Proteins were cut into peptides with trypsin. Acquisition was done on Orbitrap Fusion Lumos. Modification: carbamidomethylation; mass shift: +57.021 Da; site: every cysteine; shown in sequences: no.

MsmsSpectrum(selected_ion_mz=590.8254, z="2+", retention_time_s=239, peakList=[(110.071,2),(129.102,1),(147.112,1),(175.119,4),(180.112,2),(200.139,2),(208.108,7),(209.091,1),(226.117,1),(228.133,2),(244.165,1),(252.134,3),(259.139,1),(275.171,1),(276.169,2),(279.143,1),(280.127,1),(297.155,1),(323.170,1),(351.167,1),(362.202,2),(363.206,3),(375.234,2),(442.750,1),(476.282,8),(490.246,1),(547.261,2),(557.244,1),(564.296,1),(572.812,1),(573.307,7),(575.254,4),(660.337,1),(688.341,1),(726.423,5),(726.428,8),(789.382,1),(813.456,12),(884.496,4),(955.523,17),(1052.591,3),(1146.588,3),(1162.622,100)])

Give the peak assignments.
955.52 y9
813.46 y7
476.28 y4
726.43 y6
208.11 b2-H2O
175.12 y1
884.50 y8
575.25 b6-NH3
1052.59 y10
276.17 y2
375.23 y3
110.07 imm. H
442.75 y8++
688.34 b7-NH3
226.12 b2
351.17 b4-NH3
259.14 y2-NH3
209.09 b2-NH3
789.38 b8-NH3
297.16 b3
279.14 b3-H2O
280.13 b3-NH3

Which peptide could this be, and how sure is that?
QPAASHLTVTR
Reliability: confident, 99%